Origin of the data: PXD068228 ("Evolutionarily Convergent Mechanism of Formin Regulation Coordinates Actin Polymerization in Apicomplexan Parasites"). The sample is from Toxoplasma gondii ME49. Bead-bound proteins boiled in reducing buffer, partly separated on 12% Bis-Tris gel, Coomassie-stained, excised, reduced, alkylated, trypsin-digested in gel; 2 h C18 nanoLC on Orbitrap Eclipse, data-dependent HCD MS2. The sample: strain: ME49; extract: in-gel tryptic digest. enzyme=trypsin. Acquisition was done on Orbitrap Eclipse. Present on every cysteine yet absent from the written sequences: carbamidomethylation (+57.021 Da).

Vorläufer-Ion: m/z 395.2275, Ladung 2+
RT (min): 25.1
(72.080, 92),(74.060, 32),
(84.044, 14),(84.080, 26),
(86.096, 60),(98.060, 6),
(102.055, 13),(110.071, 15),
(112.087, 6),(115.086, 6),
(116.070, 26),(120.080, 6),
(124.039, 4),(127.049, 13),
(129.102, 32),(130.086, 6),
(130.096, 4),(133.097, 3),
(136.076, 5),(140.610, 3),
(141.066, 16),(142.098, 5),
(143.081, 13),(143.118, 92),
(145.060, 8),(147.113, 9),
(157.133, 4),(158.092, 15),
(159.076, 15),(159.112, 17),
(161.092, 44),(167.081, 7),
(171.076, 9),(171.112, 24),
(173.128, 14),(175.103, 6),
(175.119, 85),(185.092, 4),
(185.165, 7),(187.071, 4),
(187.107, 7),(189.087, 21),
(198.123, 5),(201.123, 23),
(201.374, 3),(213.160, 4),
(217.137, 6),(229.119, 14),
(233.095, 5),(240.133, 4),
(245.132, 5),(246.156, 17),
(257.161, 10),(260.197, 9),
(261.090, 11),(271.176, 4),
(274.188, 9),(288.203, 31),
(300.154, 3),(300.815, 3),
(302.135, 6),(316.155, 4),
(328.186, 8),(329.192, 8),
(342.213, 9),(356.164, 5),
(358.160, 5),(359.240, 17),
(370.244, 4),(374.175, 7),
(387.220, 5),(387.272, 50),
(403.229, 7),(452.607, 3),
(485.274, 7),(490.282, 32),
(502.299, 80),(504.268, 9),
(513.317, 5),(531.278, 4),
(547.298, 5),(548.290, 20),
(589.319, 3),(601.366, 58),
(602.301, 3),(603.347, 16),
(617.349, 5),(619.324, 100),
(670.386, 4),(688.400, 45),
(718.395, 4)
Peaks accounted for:
- 72.08: Imm-V
- 74.06: a1
- 86.10: Imm-L/I
- 112.09: Imm-R-NH3
- 158.09: y1-NH3
- 159.11: int(SV-CO)
- 161.09: a2
- 171.08: b2-H2O
- 175.12: y1
- 185.17: int(LV-CO)
- 187.11: int(SV)
- 189.09: b2
- 201.12: int(DL-CO)
- 213.16: int(LV)
- 229.12: int(DL)
- 257.16: y2-NH3
- 274.19: y2
- 302.14: int(SVD)
- 328.19: int(VDL)
- 370.24: y3-NH3
- 387.27: y3
- 485.27: y4-NH3
- 502.30: y4
- 601.37: y5
- 670.39: y6-H2O
- 688.40: y6
Peptide: TSVDLVR [confident]
Modified residues: none
Error: +1.6 ppm
Matched intensity: 48%
Cleavages seen: 6 of 6
Protein's organism: Toxoplasma gondii
Probably mixed in: AVEMLAR [z=2] - b2 171.11, y2 246.16, b3 300.15, y3 359.24, y4 490.28, y5 619.32, y6 718.40